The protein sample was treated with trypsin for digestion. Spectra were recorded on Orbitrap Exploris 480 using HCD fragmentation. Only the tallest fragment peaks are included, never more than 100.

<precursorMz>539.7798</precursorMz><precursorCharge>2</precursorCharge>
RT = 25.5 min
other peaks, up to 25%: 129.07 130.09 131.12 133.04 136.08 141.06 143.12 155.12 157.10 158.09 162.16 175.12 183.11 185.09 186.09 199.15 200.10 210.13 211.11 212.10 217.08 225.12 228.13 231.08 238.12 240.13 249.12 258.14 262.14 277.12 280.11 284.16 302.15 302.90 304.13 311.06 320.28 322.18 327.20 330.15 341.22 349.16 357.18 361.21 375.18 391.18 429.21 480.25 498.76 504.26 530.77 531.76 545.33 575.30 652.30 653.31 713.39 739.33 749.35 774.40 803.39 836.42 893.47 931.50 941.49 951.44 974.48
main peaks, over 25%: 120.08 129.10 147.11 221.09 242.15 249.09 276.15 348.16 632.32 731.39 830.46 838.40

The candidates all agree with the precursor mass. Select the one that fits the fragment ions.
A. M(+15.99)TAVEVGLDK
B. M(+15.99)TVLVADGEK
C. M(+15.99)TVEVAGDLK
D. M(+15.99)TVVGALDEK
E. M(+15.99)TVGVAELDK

Answer: D
Count the b and y ions that match: 5 for A, 8 for B, 6 for C, 12 for D and 9 for E.

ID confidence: 90%
Labelled peaks:
int GA 129.07
y1-18 129.10
y1-17 130.09
y1 147.11
int VG 157.10
b2-64 185.09
a2 221.09
int VGA 228.13
b2-18 231.08
int GAL 242.15
b2 249.09
y2-18 258.14
y2 276.15
b3-64 284.16
int VVGA 327.20
b3-18 330.15
int VGAL 341.22
b3 348.16
int GALD 357.18
y3 391.18
b4-18 429.21
y4 504.26
parent-18^2 530.77
y5 575.30
y6 632.32
y7-18 713.39
y7 731.39
b8 803.39
y8 830.46
y9 931.50